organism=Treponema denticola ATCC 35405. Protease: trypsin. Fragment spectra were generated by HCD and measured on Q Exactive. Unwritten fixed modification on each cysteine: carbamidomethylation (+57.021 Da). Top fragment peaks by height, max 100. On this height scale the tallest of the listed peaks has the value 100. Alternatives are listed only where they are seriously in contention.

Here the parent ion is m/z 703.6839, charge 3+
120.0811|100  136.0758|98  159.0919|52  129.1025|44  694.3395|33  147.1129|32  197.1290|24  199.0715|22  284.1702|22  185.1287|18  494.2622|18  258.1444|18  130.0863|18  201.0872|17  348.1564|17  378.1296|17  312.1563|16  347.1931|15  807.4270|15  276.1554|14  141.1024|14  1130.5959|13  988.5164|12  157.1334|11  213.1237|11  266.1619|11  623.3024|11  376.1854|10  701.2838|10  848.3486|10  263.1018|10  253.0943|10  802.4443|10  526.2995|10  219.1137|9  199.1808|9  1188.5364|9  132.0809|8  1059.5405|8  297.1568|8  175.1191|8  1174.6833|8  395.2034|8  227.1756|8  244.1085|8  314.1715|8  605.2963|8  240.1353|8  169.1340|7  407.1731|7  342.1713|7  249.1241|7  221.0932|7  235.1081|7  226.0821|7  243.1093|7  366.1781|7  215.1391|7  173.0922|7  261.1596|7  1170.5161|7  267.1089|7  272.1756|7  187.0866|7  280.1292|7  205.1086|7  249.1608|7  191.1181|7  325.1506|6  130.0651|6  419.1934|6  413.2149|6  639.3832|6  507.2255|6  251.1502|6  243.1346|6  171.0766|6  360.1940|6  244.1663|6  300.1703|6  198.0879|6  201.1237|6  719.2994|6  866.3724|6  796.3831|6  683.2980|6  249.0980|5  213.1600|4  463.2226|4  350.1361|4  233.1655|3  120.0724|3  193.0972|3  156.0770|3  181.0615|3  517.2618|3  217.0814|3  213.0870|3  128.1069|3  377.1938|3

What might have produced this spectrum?
QNVFDDFIAAGEYLIEHK - secure

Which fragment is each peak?
F immonium = 120.0811, y(1)-H2O = 129.1025, y(1)-NH3 = 130.0863, Y immonium = 136.0758, y(1) = 147.1129, b(2)-NH3 = 226.0821, b(2) = 243.1093, y(2)-H2O = 266.1619, y(2) = 284.1702, b(3)-NH3 = 325.1506, b(3) = 342.1713, int(GEY) = 350.1361, int(DFI) = 376.1854, int(FDD) = 378.1296, y(3)-H2O = 395.2034, y(3) = 413.2149, int(GEYL) = 463.2226, y(4) = 526.2995, y(5) = 639.3832, b(6)-H2O = 701.2838, b(6) = 719.2994, y(6) = 802.4443, b(7)-H2O = 848.3486, b(7) = 866.3724, y(8) = 988.5164, y(9) = 1059.5405, y(10) = 1130.5959

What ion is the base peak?
The annotation at m/z 120.0811 is F immonium, which stands for the immonium ion of phenylalanine.

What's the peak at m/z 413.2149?
The peak at m/z 413.2149 is y(3): the last 3 residues (EHK), charge 1+.